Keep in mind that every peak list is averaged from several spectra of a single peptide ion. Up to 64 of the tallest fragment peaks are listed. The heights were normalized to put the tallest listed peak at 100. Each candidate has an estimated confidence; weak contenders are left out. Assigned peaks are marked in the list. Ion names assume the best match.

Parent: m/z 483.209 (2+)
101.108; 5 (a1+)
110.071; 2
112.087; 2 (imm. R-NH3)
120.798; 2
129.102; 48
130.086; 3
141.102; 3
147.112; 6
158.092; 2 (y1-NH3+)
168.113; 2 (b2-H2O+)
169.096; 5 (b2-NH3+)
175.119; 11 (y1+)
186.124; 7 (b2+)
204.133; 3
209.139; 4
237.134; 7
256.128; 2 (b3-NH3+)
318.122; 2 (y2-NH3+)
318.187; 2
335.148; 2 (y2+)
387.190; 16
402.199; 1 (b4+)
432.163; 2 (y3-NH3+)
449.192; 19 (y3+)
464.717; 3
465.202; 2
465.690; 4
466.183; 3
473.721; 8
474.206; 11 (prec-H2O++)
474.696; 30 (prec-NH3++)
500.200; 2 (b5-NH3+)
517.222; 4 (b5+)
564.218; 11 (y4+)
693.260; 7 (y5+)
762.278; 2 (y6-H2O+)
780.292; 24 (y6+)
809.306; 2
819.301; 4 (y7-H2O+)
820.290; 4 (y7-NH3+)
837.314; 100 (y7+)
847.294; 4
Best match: KGSEDNC(cam)R, probability 99%
Mods: carbamidomethylation on C7; Molecular formula: C35H60N14O16S; Calculated monoisotopic mass: 964.4032 Da; Intensity explained: 68%; Cleavages seen: 7 of 7

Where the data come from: The sample was obtained from Escherichia coli. Fragmented by HCD.